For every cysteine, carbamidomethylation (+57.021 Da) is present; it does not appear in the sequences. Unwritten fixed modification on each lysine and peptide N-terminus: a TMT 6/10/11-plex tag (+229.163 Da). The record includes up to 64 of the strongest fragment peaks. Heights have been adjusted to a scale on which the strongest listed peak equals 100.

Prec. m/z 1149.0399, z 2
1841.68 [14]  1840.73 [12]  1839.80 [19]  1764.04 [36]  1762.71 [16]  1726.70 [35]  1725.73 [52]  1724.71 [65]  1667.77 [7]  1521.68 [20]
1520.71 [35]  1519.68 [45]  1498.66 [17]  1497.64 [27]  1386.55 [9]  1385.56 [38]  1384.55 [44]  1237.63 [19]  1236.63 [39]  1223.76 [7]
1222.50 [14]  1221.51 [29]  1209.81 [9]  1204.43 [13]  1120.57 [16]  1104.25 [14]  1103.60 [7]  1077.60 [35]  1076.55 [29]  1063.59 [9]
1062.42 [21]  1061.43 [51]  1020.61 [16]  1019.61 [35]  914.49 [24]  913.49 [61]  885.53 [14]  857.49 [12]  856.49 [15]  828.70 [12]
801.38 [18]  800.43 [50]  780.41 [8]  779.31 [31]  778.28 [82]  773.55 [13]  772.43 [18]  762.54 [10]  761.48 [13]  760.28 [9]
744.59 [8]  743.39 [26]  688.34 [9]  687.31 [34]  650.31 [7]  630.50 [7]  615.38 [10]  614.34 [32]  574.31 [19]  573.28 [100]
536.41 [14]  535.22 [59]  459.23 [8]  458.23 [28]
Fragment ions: b3 at 573.28 | y6 at 778.28 | y15 at 1724.71 | b7 at 913.49 | y4 at 535.22 | y15 isotope at 1725.73 | y9 at 1061.43 | b6 at 800.43 | b12 at 1519.68 | y11 at 1384.55 | b9 at 1236.63 | y11 isotope at 1385.56 | b12 isotope at 1520.71 | b5 at 687.31 | y6 isotope at 779.31 | y10 at 1221.51 | b8 at 1076.55 | b2 at 458.23 | y12 at 1497.64 | b7 isotope at 914.49 | y9 isotope at 1062.42 | b3 isotope at 574.31 | y16 at 1839.80 | b9 isotope at 1237.63 | b6 isotope at 801.38 | a6 at 772.43 | y12 isotope at 1498.66 | b14 at 1762.71 | a7 at 885.53 | y10 isotope at 1222.50 | y4 isotope at 536.41 | y10-NH3 at 1204.43 | y16 isotope at 1840.73 | y6-H2O at 760.28 | b5 isotope at 688.34 | b2 isotope at 459.23 | y14 at 1667.77 | y5 at 650.31 | b4 at 630.50
Leading candidate: LDDGGLIYCPADQDTCVR
How sure: 99%
Modified residues: only the fixed ones
Monoisotopic mass: 2296.0667 Da
Error: -0.6 ppm
Explained intensity: 74%
Bond coverage: 11 of 17
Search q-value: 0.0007
Taxon: Pelagomonas calceolata
Order taken from the database: L1-D2, P10-D12, T15-R18

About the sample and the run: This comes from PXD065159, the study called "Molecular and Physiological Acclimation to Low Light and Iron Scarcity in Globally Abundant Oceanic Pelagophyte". organism=Pelagomonas calceolata. The sample: strain: CCMP1756; material: cells; medium: Aquil synthetic seawater; mixed conditions: iron replete, deplete and resupply at high and low light, day and night, plus pooled reference; fraction: 3. Proteins were cut into peptides with trypsin. Fragmentation was carried out by CID, with LTQ Orbitrap Velos as the instrument. Fragment m/z values are accurate only to about 0.5.